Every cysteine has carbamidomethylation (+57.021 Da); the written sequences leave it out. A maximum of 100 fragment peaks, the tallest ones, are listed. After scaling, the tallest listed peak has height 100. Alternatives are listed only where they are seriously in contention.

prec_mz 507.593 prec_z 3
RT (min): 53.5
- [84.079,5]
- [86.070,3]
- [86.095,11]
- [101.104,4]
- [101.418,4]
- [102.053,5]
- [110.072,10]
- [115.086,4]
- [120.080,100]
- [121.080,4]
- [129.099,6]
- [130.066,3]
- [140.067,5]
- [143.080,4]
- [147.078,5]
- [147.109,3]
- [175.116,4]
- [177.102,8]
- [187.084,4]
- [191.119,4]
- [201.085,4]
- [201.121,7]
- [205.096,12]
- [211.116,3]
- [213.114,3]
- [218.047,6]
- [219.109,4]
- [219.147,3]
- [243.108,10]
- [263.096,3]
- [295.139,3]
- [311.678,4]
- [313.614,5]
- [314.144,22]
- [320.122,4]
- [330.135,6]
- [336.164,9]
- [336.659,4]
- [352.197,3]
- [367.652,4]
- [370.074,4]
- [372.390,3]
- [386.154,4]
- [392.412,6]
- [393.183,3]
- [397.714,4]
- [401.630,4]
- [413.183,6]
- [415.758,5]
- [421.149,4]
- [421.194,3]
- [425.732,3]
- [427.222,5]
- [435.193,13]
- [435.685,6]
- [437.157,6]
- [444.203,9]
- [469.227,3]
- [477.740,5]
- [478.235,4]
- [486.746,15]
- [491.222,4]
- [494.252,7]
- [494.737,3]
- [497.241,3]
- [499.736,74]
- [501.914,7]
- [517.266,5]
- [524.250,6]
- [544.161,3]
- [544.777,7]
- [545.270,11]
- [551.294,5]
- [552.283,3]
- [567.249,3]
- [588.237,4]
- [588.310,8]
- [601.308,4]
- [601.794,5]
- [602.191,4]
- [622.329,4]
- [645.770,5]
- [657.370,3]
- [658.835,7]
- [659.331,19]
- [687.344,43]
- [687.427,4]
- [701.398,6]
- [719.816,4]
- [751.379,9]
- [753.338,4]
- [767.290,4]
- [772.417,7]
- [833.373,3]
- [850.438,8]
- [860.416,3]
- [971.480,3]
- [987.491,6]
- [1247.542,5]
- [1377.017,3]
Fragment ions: y1 (175.12) | y4 (551.29) | y5 (622.33) | y6 (751.38) | y7 (850.44) | y7++ (425.73) | y8 (987.49) | y8++ (494.25) | y9++ (544.78) | y11++ (658.84) | y12++ (687.34) | b2 (205.10) | b3 (320.12) | b6++ (336.16) | b2-H2O (187.08) | a2 (177.10) | parent-NH3+++ (501.91) | int. ITH (352.20) | immonium L/I (86.10) | immonium E (102.05) | immonium H (110.07) | immonium F (120.08)
Candidate: FGDITHVEANYVR
Est. probability: 90%
Modified residues: none
Formula: C68H101N19O21
Theoretical neutral mass: 1519.7419 Da
Share of listed intensity explained: 37%
Bond coverage: 10 of 12
From protein: Oxidoreductase (HFX_2703, I3R821)
Location: 142-154
Organism: Haloferax mediterranei

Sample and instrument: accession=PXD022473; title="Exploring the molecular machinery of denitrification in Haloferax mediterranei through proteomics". The sample analysed here came from Haloferax mediterranei ATCC 33500. Sample conditions: strain: R-4 (ATCC 33500); material: membrane fraction (detergent micelles); genotype: wild type; treatment: anaerobic with 50 mM nitrate (denitrifying); time: 6 days anaerobic incubation; medium: 20% salt water with 0.5% yeast extract; extract: Triton X-100 solubilised membrane proteins; method: reversed-phase peptide LC, positive ESI QTOF, Auto MS/MS. The protease used was trypsin. Precursor fragmentation: CID.